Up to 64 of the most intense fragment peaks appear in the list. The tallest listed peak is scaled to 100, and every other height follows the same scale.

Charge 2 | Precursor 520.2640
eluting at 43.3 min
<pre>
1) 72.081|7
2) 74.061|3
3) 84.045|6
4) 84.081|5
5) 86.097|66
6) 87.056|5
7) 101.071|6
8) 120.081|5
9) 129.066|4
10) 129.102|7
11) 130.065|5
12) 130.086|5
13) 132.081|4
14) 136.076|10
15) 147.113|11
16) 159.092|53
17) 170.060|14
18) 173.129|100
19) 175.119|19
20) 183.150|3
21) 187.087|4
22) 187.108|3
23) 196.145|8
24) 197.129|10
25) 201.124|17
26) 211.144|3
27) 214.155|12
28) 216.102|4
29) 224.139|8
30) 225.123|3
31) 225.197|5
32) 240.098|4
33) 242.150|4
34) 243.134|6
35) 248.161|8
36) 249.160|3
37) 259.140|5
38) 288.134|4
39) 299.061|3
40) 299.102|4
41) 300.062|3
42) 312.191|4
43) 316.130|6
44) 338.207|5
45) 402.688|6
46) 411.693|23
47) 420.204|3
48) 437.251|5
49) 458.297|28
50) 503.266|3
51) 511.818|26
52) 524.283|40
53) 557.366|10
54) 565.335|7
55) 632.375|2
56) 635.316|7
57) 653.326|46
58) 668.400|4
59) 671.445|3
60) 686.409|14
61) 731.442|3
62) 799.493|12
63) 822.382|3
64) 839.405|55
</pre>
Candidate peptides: {"SLWESYVR": "near certain, 99%"}
Mods: none; Chemical formula: C48H70N12O14; Precursor error: +0.0 ppm; Intensity explained: 61%; Cleavages seen: 5 of 7; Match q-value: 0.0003; Protein's organism: Synechocystis sp.; Observed mass: 1038.513 Da; Order not shown by the fragments: S1-L2, Y6-V7
Ion assignments: 72.081 -> V immonium; 84.045 -> E-18 immonium; 86.097 -> L/I immonium; 136.076 -> Y immonium; 159.092 -> W immonium; 173.129 -> a2; 175.119 -> y1; 201.124 -> b2; 288.134 -> WE-28 internal; 316.130 -> WE internal; 411.693 -> y6-17(2+); 420.204 -> y6(2+); 437.251 -> y3; 524.283 -> y4; 635.316 -> y5-18; 653.326 -> y5; 822.382 -> y6-17; 839.405 -> y6
Likely co-fragmented peptide: QLIEVPLTK (2+), giving 147.113 -> y1; 242.150 -> b2; 248.161 -> y2; 458.297 -> y4; 557.366 -> y5; 686.409 -> y6; 799.493 -> y7

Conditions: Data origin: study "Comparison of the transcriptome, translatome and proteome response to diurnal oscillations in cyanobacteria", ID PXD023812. The material is from Synechocystis sp. PCC 6803 substr. GT-I. Recorded for this sample: strain: PCC 6803 substrain GT-I; material: cells; medium: BG-11; setting: turbidostat photobioreactor, artificial day-night light regime, 7% CO2. Protease used: trypsin. How were the spectra acquired? On Q Exactive HF, using HCD.